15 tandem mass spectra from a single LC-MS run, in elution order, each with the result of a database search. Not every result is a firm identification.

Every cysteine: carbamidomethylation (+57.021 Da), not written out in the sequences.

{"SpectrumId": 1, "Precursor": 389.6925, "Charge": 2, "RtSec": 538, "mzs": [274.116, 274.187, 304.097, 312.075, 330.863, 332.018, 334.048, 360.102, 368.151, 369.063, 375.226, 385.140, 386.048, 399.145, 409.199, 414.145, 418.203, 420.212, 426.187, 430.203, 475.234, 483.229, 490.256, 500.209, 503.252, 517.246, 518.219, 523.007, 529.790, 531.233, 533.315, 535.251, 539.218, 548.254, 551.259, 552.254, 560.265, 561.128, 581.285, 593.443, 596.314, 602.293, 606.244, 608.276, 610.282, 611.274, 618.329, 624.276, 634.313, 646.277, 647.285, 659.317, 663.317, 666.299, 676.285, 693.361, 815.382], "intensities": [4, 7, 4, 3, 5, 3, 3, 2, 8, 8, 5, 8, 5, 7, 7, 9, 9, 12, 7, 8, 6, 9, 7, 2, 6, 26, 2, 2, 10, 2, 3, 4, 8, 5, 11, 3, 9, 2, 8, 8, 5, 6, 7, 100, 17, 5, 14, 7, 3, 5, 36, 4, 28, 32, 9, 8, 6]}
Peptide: GIGMGTSR, leaning
Peak assignments: y4+ = 420.212, y5+ = 551.259, y6+ = 608.276, b6+ = 517.246

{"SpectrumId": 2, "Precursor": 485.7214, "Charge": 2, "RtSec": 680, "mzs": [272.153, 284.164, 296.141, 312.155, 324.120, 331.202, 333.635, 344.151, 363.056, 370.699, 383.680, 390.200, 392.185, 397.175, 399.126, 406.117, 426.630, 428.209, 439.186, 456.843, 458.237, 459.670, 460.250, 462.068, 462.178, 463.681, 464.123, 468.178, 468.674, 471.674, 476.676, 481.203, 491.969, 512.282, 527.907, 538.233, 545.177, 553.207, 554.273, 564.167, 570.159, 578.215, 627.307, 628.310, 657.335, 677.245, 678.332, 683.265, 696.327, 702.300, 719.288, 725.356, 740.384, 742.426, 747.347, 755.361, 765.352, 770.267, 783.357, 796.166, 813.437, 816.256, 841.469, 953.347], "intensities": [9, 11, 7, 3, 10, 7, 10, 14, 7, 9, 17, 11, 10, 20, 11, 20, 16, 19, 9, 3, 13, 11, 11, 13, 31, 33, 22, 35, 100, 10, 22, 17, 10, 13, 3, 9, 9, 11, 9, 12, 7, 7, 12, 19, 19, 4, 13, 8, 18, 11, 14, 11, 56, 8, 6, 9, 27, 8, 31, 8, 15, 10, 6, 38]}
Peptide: DDLDDIHK, leaning
Peak assignments: y4+ = 512.282, y5+ = 627.307, y6+ = 740.384, y6++ = 370.699, y7++ = 428.209, b3+ = 344.151

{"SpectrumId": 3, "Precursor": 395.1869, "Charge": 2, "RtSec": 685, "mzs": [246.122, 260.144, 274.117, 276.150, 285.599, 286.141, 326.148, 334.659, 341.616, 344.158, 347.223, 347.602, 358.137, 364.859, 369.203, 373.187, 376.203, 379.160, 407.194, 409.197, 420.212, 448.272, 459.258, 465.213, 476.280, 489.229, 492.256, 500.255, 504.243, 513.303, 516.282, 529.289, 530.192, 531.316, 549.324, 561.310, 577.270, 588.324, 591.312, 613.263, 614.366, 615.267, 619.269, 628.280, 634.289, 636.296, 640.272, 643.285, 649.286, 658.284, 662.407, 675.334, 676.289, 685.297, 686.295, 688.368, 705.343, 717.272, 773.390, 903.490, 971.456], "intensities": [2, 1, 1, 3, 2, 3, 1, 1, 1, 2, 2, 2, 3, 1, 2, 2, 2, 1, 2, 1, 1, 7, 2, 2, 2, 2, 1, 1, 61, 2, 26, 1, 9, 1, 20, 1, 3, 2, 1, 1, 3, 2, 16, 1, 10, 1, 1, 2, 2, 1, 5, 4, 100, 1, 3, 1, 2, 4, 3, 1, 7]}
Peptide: LGDPMEK, fairly confident
Chemical formula: C33H56N8O12S
Peak assignments: y2+ = 276.150, y3+ = 407.194, y4+ = 504.243, y5+ = 619.269, y6+ = 676.289, b3+ = 286.141, b6+ = 643.285, y6-H2O+ = 658.284, int. PME = 358.137

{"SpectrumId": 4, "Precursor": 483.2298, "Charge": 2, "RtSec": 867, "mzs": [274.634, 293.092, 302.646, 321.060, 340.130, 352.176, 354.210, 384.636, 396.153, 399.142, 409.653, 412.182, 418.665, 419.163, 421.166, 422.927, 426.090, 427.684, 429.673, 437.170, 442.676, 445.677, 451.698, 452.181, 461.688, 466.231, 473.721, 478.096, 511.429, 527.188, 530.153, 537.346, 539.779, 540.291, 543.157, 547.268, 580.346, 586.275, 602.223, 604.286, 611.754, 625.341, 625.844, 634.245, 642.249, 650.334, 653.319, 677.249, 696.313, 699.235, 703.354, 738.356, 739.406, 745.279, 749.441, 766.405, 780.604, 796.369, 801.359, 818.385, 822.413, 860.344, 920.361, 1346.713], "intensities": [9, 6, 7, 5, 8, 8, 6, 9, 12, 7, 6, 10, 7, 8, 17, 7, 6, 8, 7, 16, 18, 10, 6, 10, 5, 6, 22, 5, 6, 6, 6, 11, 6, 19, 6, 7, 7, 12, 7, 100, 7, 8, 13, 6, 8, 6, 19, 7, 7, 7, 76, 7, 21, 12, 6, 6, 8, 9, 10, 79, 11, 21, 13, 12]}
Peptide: FDVGPSTDK, leaning
Peak assignments: y5+ = 547.268, y6+ = 604.286, y6++ = 302.646, y7+ = 703.354, y7++ = 352.176, y8+ = 818.385, y6-H2O+ = 586.275, y8-NH3+ = 801.359

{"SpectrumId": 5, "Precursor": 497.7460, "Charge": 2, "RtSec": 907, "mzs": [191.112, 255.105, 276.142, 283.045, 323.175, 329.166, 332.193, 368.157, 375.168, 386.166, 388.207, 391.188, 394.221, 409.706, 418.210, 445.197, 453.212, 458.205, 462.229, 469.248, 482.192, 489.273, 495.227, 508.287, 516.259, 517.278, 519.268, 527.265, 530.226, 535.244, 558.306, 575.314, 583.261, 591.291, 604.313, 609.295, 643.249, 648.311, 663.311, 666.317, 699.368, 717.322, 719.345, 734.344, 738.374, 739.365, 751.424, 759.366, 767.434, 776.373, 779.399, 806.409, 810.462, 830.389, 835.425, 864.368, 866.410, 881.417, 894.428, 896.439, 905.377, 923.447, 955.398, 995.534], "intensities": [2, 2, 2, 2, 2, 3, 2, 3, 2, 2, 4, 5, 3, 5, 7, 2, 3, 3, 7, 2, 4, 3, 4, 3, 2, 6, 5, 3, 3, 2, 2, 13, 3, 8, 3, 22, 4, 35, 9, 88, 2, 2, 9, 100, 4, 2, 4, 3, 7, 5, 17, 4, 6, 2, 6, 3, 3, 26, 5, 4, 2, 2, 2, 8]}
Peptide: GGTIGFAESR, fairly confident
Chemical formula: C42H67N13O15
Peak assignments: y3+ = 391.188, y4+ = 462.229, y5+ = 609.295, y6+ = 666.317, y7+ = 779.399, b7+ = 604.313, y4-NH3+ = 445.197, y5-H2O+ = 591.291, y6-H2O+ = 648.311

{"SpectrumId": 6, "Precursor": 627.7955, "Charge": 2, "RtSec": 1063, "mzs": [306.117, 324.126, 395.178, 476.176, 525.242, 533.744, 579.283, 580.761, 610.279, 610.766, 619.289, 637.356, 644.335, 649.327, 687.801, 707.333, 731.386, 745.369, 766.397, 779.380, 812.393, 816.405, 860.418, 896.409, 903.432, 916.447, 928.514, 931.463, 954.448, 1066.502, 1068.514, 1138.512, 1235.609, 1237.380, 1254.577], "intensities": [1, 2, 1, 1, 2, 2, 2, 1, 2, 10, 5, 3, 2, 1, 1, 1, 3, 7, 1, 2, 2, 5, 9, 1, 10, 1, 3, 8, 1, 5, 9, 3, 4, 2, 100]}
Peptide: DAHAELWEGAR, leaning
Peak assignments: y6+ = 731.386, y7+ = 860.418, y8+ = 931.463, y9+ = 1068.514, b3+ = 324.126, b3-H2O+ = 306.117, p-NH3++ = 619.289, p+ = 1254.577

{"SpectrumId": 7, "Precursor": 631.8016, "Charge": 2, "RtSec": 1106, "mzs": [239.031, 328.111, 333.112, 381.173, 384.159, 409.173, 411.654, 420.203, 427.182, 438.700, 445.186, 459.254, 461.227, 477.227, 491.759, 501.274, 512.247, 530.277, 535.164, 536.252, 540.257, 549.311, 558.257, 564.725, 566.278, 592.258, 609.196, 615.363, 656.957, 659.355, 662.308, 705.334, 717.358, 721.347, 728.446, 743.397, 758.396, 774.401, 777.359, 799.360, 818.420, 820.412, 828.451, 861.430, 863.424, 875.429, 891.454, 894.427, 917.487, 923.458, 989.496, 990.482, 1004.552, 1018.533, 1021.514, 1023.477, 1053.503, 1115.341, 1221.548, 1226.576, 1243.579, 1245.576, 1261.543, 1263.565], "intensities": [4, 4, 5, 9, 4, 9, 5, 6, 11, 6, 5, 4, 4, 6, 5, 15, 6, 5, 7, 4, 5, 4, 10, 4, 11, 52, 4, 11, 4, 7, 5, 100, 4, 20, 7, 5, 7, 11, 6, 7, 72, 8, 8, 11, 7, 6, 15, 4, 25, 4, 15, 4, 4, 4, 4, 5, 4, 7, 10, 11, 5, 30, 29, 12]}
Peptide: WSQSGLVDGADK, leaning
Peak assignments: y8+ = 774.401, y9+ = 861.430, y10+ = 989.496, b7+ = 758.396, b3-H2O+ = 384.159

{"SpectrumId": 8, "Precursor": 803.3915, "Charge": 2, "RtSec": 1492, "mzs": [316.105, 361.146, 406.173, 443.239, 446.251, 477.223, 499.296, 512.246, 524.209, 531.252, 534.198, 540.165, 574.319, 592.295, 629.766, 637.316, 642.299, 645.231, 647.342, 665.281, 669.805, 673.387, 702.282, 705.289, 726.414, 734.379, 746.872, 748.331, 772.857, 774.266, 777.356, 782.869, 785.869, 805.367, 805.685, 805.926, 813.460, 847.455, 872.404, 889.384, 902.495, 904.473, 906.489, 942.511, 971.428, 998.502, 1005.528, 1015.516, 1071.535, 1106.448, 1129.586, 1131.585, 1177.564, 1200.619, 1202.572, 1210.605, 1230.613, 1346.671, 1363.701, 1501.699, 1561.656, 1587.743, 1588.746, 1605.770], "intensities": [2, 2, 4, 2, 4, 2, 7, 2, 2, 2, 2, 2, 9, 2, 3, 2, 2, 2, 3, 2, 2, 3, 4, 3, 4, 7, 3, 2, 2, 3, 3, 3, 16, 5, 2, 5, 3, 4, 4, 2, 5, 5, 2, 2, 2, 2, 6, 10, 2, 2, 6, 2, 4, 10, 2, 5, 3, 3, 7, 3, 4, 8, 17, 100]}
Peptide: NQYANNDLVQDAIK, fairly confident
Chemical formula: C68H108N20O25
Peak assignments: y5+ = 574.319, y6+ = 673.387, y10+ = 1129.586, y11+ = 1200.619, y12+ = 1363.701, b3+ = 406.173, b6+ = 705.289, y9-NH3+ = 998.502, y11-NH3++ = 592.295, y12-NH3+ = 1346.671
Further peaks fit a co-eluting peptide: ECLMEESNIQPVR, 2+, precursor 802.87. Ions: y4+ = 499.296, y7+ = 813.460, y9+ = 1071.535, b9+ = 1106.448

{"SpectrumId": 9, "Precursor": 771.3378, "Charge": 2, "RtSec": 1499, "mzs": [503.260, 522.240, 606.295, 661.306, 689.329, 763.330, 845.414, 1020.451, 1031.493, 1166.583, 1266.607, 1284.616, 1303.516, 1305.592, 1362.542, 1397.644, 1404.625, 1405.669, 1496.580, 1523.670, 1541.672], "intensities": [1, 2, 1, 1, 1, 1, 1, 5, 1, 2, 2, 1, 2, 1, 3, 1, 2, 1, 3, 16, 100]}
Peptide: not identified

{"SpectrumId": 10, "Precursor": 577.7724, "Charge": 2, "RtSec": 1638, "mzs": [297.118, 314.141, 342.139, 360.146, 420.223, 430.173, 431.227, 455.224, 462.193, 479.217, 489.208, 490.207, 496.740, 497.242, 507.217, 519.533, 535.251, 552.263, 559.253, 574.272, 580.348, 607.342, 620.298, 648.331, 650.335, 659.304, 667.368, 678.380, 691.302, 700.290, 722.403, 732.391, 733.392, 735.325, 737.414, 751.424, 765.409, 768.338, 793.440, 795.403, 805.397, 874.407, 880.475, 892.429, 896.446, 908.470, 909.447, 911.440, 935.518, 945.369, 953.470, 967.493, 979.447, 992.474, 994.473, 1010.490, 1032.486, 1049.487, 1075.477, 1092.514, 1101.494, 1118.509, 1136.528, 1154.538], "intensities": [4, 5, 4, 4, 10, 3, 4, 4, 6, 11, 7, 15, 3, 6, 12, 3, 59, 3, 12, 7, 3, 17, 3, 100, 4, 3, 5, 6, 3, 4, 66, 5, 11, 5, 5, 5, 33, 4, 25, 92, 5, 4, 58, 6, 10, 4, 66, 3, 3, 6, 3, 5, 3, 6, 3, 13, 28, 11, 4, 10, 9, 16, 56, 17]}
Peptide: no peptide assigned

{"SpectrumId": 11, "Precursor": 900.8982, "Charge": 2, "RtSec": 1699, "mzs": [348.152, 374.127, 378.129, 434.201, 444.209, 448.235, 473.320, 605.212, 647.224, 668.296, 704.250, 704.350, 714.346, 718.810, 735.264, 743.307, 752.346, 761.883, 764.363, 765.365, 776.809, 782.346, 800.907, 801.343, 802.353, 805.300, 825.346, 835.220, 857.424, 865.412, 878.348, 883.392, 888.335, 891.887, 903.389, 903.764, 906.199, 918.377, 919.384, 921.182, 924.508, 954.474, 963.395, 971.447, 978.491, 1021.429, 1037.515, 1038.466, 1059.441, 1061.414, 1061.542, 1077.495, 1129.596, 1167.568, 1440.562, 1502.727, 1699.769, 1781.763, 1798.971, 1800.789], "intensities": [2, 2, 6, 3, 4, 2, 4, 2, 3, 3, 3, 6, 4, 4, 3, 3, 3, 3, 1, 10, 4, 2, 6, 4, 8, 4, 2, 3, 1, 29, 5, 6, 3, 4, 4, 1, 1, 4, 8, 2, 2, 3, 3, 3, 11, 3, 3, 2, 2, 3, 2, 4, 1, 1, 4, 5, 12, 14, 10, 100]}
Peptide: AEFDDGSTITGSTASWR, fairly confident
Chemical formula: C76H113N21O30
Peak assignments: y7+ = 764.363, y8+ = 865.412, y9+ = 978.491, b3+ = 348.152, y10-H2O+ = 1061.542, y14-NH3++ = 718.810, b7-H2O+ = 704.250, b8-H2O+ = 805.300, b9-H2O+ = 918.377, p-H2O++ = 891.887, p+ = 1800.789

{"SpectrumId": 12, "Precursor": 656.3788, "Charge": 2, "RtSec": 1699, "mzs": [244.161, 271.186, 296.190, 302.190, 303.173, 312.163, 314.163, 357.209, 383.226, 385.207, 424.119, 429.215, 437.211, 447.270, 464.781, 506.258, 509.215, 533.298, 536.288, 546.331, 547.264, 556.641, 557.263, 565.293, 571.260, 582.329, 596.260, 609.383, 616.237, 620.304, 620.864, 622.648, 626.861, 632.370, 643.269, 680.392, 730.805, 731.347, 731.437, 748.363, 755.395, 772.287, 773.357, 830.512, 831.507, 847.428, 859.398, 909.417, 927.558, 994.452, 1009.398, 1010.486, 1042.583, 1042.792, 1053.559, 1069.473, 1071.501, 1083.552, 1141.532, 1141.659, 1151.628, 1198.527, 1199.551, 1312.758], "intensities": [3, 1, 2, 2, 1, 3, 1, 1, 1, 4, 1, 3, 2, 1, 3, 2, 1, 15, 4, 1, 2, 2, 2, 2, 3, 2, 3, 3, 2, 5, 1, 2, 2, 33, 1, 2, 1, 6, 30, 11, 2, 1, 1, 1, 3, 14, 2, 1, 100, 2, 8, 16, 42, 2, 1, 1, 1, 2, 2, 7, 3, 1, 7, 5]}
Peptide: unassigned

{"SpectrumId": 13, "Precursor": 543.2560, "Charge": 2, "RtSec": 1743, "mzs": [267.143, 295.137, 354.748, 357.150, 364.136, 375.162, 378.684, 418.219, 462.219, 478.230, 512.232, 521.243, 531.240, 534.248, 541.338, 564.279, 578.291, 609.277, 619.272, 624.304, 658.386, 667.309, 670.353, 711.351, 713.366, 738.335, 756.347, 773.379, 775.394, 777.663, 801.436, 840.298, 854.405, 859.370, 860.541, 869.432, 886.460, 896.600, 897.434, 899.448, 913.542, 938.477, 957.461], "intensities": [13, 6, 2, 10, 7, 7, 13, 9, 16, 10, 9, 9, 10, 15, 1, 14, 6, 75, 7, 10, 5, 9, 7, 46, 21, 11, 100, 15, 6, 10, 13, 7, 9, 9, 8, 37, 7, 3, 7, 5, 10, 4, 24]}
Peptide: ESLFFDAEK, tentative / TSWFFNQR, doubtful
More than one sequence is compatible with the scan.
Peak assignments (top candidate): y4+ = 462.219, y5+ = 609.277, y6+ = 756.347, y6++ = 378.684, y7+ = 869.432, b5+ = 624.304, y6-H2O+ = 738.335, y8-H2O+ = 938.477, p-H2O++ = 534.248

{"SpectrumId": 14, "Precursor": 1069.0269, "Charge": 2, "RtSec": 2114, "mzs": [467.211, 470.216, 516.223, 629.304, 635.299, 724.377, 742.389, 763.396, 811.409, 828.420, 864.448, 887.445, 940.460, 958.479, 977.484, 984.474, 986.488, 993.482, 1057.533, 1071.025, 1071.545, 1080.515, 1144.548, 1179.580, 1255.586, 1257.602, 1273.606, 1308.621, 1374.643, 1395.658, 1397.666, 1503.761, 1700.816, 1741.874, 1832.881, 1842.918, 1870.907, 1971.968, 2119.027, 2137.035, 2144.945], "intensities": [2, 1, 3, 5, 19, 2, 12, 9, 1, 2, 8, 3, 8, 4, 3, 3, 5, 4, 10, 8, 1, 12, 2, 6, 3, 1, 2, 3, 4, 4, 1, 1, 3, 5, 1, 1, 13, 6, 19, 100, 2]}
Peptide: no reliable match

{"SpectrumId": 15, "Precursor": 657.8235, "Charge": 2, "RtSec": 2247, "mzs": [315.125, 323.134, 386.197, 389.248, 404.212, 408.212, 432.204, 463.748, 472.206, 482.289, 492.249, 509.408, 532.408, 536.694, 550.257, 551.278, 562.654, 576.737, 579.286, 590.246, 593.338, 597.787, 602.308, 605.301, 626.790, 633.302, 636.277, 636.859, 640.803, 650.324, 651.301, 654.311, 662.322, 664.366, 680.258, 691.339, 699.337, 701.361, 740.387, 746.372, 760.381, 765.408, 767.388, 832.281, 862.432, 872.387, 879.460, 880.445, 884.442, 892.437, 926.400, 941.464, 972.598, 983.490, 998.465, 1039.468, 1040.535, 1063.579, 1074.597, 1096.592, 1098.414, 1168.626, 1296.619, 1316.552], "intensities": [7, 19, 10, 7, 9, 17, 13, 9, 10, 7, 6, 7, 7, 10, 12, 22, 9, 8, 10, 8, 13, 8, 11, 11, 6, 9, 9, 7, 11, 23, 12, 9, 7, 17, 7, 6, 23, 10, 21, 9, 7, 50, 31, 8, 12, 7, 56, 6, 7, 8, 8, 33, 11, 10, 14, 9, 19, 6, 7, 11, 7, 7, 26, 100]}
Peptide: [Gln->pyro-Glu]-QPNLNTLFEQK, fairly confident
Chemical formula: C59H91N15O19
Peak assignments: y3+ = 404.212, y4+ = 551.278, y5+ = 664.366, y6+ = 765.408, y7+ = 879.460, y10++ = 602.308, b3+ = 323.134, b5+ = 550.257, b6+ = 651.301, y3-H2O+ = 386.197, y7-NH3+ = 862.432, b6-H2O+ = 633.302, b7-H2O+ = 746.372

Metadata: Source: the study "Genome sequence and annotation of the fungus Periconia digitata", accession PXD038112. Organism(s): Periconia digitata. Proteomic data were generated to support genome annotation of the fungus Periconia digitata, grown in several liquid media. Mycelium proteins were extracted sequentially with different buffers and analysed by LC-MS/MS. Sample conditions: strain: Y3 (CNCM I-4278); material: mycelium. Digestion was done with trypsin. Mass spectrometer used: timsTOF Pro.